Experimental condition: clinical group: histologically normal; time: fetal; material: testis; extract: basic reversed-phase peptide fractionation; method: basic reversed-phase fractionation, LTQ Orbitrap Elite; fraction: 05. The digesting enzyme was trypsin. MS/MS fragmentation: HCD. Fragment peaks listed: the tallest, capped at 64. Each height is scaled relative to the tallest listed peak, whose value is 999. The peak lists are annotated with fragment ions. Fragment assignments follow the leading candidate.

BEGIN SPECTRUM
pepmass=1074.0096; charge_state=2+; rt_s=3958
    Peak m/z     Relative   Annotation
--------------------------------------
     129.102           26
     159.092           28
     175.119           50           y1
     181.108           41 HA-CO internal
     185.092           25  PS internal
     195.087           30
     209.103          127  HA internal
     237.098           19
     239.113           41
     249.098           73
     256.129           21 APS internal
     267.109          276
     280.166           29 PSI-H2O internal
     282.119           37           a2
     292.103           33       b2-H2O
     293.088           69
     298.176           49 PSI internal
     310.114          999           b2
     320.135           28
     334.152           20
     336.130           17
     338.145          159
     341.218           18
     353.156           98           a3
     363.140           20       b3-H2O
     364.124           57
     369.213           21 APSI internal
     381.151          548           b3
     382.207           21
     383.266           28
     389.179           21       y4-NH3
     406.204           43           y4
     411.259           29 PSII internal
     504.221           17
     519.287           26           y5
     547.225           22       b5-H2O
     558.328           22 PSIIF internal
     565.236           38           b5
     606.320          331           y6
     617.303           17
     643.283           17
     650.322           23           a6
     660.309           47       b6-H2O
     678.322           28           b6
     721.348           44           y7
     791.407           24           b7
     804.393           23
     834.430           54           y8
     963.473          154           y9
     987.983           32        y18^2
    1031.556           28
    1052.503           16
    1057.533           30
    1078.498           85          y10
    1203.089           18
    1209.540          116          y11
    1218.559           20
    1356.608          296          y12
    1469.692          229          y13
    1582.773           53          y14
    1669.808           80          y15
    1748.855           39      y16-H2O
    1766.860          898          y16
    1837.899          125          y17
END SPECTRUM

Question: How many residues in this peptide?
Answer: Residues: 19.

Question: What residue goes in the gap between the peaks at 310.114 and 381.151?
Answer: The observed gap, 71.037, agrees with the residue mass of alanine (A), 71.037.

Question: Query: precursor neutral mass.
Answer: M = (m/z − 1.00728) × 2 = 2146.005 Da.

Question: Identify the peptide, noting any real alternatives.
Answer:
* (+43.01)-EHAPSIIFMDEIDSIGSSR, probability 0.99

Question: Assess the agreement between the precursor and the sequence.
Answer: We calculate m/z 1074.0073, so the error is +2.1 ppm.

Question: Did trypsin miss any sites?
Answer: Zero missed sites.

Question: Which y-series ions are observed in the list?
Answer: y1, y4, y5, y6, y7, y8, y9, y10, y11, y12, y13, y14, y15, y16, y17 and y18.